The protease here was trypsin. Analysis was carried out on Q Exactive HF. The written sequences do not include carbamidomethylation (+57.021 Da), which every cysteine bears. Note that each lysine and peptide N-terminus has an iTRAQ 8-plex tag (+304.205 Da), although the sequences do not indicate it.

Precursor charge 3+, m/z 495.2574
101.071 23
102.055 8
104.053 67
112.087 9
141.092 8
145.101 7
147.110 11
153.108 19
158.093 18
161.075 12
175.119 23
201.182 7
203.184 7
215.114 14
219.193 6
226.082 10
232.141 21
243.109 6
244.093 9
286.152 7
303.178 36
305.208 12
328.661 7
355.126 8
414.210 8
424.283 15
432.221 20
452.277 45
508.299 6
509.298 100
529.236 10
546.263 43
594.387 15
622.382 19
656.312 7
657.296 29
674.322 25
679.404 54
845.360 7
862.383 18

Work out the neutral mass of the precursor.
From (m/z − 1.00728) × 3 we get 1482.750 Da.

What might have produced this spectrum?
FGLGMQNEAGR
Conf.: 0.99

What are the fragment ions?
b2 509.298
M immonium 104.053
b4 679.404
b1 452.277
y5 546.263
y3 303.178
y6-NH3 657.296
y6 674.322
Q immonium 101.071
y1 175.119
y2 232.141
y4 432.221
b3 622.382
y1-NH3 158.093
y8 862.383
a3 594.387
a1 424.283
y2-NH3 215.114
internal-NE-H2O 226.082
y5-NH3 529.236
R-NH3 immonium 112.087
internal-NE 244.093
y4-H2O 414.210
E immonium 102.055
y6-H2O++ 328.661
y8-NH3 845.360
y6-H2O 656.312
y3-NH3 286.152
internal-QN 243.109